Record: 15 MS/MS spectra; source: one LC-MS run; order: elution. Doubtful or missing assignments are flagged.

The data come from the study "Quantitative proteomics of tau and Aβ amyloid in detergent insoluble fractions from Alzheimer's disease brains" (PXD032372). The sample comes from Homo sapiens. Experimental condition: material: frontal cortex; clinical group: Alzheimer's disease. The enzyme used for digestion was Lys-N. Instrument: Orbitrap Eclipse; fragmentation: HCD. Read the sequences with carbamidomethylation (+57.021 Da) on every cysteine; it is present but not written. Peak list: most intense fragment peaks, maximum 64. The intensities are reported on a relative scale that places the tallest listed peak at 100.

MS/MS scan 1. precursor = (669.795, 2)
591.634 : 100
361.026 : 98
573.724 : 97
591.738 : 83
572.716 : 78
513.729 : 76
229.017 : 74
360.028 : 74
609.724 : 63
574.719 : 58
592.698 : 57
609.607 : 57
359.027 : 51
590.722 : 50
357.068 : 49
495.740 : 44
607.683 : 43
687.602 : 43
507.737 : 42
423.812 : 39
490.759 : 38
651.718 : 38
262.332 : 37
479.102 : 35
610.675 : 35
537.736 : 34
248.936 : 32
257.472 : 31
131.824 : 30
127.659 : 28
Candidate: not identified

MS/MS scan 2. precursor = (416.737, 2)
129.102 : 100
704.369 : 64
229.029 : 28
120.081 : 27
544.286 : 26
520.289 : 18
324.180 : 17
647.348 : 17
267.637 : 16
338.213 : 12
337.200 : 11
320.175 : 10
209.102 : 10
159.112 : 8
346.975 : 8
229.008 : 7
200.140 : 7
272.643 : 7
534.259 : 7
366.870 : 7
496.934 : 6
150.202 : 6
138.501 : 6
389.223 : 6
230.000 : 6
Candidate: no reliable match

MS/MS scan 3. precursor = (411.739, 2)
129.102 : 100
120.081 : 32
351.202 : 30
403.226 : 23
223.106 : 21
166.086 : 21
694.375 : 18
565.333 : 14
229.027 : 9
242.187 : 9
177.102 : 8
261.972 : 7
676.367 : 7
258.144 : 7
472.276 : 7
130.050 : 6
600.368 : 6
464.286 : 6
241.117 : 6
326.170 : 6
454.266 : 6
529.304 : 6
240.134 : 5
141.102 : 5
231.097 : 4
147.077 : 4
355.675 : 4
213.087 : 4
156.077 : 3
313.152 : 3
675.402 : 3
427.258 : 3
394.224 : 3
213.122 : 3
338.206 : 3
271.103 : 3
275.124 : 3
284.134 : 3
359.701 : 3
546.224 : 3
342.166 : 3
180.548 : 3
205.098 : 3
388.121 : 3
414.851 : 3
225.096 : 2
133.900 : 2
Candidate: KETIGKF
Estimated confidence: good
Next best: KETIKGF - speculative
Different peptides fit this precursor.
Interpreted peaks for the leading candidate: 120.081 [imm(F)], 351.202 [y3], 403.226 [precursor-NH3^2], 166.086 [y1], 694.375 [y6], 565.333 [y5], 676.367 [y6-H2O], 258.144 [b2], 472.276 [b4], 464.286 [y4], 241.117 [b2-NH3], 454.266 [b4-H2O], 240.134 [b2-H2O], 231.097 [internal ET], 213.087 [internal ET-H2O], 342.166 [b3-NH3]

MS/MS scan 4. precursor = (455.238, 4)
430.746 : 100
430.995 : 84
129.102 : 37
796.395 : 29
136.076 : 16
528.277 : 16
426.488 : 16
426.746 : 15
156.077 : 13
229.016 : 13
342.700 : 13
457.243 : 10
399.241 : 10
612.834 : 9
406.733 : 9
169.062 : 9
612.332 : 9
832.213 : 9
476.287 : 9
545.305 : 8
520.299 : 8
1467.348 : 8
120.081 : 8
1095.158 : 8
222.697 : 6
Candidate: no peptide assigned

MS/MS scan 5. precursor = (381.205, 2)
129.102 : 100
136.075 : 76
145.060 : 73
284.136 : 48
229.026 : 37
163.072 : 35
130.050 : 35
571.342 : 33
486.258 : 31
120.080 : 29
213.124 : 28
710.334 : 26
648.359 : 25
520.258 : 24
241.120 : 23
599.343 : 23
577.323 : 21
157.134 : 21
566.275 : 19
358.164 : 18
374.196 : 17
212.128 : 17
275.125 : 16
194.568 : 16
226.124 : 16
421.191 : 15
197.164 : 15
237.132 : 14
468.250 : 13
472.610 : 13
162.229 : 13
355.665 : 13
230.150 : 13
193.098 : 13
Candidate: EIKDIGS
Estimated confidence: speculative
Next best: KLDELGS - speculative
Different peptides fit this precursor.
Interpreted peaks for the leading candidate: 145.060 [y2-H2O], 163.072 [y2], 571.342 [a5], 486.258 [b4], 599.343 [b5], 468.250 [b4-H2O]

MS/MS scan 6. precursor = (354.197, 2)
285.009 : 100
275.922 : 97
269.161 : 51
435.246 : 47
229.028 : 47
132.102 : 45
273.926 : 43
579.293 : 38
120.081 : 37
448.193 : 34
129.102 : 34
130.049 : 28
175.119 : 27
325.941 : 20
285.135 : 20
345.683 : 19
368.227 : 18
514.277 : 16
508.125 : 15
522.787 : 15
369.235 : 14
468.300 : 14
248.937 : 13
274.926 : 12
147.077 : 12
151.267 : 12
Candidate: none found

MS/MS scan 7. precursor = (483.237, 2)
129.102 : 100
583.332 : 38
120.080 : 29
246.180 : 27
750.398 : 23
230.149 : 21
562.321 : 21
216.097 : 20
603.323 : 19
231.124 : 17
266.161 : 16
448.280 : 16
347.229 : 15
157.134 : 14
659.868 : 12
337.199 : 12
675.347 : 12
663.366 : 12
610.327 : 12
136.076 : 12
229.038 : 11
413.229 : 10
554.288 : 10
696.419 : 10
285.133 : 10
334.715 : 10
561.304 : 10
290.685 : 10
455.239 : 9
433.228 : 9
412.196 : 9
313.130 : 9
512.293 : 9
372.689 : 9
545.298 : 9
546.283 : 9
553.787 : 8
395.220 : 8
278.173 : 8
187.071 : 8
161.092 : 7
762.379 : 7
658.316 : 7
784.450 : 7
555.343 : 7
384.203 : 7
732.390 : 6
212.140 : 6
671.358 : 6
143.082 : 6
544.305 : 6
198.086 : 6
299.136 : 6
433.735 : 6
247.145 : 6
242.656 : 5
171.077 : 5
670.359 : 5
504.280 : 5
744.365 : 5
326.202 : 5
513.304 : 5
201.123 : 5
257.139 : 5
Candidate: KLDFGNSQG
Estimated confidence: fair
Next best: none
Interpreted peaks: 120.080 [imm(F)], 675.347 [b6], 561.304 [b5], 372.689 [b7-H2O^2], 187.071 [y2-NH3], 762.379 [b7], 658.316 [b6-NH3], 504.280 [b4], 744.365 [b7-H2O]
Looks chimeric with: KHFVALSTNTTKV [z=3] - 246.180 [y2], 266.161 [b2], 347.229 [y3], 413.229 [b3], 448.280 [y4], 562.321 [y5], 583.332 [b5], 663.366 [y6], 696.419 [b6], 750.398 [y7]

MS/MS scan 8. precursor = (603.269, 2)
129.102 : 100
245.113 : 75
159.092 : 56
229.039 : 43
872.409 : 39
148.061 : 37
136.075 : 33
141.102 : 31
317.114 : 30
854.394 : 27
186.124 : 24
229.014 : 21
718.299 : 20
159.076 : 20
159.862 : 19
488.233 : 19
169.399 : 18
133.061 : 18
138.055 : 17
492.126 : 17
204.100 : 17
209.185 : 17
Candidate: KEETPGTEWE
Estimated confidence: good
Next best: none
Interpreted peaks: 159.092 [imm(W)], 872.409 [b8], 148.061 [y1], 854.394 [b8-H2O], 718.299 [y6], 488.233 [b4]

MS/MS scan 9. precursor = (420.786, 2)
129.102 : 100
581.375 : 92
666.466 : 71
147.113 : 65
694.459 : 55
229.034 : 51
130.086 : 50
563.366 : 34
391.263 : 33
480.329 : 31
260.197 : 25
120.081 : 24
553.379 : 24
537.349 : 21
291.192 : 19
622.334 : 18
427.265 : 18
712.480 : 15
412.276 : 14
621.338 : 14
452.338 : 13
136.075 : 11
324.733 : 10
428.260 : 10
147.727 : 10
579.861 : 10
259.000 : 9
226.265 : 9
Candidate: KPKNLLK
Estimated confidence: tentative
Next best: none
Interpreted peaks: 129.102 [y1-H2O], 581.375 [b5], 666.466 [a6], 147.113 [y1], 694.459 [b6], 130.086 [y1-NH3], 563.366 [b5-H2O], 260.197 [y2], 553.379 [a5], 291.192 [b5^2], 712.480 [y6], 412.276 [precursor-NH3^2]

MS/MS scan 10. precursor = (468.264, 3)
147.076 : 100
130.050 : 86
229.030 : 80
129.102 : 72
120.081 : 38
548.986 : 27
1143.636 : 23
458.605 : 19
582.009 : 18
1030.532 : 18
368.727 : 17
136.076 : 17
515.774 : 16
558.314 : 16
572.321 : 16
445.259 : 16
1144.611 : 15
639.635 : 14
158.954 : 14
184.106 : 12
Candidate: KLSTKDVEELIQ
Estimated confidence: good
Next best: none
Interpreted peaks: 147.076 [y1], 130.050 [y1-NH3], 1143.636 [b10], 1030.532 [b9], 515.774 [b9^2], 572.321 [b10^2]

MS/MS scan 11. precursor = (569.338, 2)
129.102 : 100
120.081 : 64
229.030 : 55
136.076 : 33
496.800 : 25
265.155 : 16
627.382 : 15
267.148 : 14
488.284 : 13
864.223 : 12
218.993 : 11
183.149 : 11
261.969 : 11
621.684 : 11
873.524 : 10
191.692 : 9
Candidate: KQEIKVFFV
Estimated confidence: fair
Next best: none
Interpreted peaks: 120.081 [imm(F)], 265.155 [y2], 627.382 [b5], 873.524 [b7]

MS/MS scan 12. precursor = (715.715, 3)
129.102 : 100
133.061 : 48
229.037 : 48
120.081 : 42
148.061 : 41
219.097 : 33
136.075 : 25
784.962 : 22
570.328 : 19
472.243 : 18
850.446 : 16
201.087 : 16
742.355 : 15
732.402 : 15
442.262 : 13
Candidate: KLEAQLVDLKSELTETQAE
Estimated confidence: good
Next best: none
Interpreted peaks: 148.061 [y1], 219.097 [y2], 784.962 [b14^2], 570.328 [b5], 201.087 [y2-H2O], 442.262 [b4]

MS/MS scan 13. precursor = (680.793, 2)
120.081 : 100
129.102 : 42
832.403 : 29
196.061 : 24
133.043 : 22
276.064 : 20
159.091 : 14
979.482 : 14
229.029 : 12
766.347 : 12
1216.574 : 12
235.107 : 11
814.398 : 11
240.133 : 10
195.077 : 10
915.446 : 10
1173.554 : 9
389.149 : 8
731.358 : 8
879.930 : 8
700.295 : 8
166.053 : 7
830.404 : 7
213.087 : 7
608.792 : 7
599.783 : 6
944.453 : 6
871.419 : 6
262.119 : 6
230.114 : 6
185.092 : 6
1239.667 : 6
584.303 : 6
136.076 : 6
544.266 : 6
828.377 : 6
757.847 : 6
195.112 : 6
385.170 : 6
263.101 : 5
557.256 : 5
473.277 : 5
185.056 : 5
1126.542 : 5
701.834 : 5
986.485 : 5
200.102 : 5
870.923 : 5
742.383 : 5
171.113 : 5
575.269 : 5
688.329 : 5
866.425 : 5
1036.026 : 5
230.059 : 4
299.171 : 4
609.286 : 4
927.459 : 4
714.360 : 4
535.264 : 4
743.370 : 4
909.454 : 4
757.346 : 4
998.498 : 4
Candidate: no peptide assigned

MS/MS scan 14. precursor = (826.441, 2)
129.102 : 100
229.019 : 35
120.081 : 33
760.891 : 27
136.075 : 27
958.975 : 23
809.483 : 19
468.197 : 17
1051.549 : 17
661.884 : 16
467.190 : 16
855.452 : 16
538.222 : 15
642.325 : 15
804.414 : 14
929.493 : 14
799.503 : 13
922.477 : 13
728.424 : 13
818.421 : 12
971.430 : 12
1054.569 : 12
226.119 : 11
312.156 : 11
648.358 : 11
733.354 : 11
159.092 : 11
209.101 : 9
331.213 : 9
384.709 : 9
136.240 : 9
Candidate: no peptide assigned

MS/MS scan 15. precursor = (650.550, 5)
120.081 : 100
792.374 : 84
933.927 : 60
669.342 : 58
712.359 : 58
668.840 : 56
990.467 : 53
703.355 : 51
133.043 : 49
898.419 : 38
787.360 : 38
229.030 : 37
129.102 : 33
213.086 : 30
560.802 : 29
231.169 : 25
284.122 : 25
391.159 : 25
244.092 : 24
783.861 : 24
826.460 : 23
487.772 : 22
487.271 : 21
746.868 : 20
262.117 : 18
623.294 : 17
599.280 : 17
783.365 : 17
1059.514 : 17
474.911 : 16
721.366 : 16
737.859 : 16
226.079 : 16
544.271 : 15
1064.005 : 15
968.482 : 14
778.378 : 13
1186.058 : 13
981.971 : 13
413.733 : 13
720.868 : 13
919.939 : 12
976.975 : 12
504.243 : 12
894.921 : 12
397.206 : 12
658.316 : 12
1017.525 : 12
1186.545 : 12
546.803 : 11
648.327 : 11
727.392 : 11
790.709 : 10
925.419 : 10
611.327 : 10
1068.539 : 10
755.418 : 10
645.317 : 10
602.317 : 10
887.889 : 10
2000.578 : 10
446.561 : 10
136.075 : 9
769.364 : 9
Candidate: none found